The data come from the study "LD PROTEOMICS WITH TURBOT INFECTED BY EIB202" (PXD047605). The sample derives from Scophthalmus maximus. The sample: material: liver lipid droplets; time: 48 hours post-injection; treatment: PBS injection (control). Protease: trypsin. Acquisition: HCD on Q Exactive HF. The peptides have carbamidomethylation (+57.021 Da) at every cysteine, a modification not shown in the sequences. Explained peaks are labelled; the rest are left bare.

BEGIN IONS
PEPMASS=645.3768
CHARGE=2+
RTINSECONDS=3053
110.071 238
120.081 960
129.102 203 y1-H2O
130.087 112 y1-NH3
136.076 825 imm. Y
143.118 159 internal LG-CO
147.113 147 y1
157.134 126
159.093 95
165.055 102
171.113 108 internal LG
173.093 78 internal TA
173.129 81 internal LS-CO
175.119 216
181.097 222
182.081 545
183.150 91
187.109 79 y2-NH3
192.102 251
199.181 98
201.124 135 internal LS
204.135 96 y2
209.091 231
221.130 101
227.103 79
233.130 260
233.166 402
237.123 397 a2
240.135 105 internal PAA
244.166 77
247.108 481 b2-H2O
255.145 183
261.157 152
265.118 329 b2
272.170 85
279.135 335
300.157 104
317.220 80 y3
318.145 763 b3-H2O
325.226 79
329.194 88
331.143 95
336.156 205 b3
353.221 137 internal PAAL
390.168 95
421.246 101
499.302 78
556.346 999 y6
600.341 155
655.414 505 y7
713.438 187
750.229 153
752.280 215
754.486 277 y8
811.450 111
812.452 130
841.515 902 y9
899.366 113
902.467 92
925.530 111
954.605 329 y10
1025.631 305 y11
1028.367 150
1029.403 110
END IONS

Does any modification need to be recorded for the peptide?
Negative.

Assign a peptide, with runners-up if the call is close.
YTALSVVPAALGK (99%)

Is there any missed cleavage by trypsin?
It has none.

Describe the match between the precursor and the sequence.
Calculated m/z 645.3768 implies an error of 0.0 ppm.

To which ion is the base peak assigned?
The signal at m/z 556.346 corresponds to y6, namely the last 6 residues (PAALGK), charge 1+.

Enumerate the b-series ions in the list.
b2 and b3.